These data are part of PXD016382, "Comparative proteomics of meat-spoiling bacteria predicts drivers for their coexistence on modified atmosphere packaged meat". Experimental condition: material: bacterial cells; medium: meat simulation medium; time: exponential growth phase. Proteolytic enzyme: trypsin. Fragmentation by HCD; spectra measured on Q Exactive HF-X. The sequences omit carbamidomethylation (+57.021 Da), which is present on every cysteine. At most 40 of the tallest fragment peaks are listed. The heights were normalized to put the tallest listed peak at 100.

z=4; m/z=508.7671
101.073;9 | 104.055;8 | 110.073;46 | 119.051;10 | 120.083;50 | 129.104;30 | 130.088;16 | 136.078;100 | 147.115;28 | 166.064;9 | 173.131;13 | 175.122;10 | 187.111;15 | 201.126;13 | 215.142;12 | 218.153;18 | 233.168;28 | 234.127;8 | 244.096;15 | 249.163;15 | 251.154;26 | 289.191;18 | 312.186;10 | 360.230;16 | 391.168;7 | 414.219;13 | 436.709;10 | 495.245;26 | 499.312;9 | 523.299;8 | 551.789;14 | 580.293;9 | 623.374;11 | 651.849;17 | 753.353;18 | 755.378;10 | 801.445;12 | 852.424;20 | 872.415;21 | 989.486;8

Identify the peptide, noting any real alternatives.
YIHTSQSILHVDDYAAAK (99%)

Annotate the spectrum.
101.07 (Imm-Q), 110.07 (Imm-H), 129.10 (y1-18), 130.09 (y1-17), 136.08 (Imm-Y), 147.12 (y1), 201.13 (y2-17), 218.15 (y2), 249.16 (a2), 251.15 (int(IH)), 289.19 (y3), 360.23 (y4), 414.22 (b3), 495.25 (y9^2), 523.30 (y5), 551.79 (y10^2), 651.85 (y12^2), 753.35 (y7), 755.38 (b13^2), 852.42 (y8), 989.49 (y9)

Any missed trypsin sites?
The peptide contains none.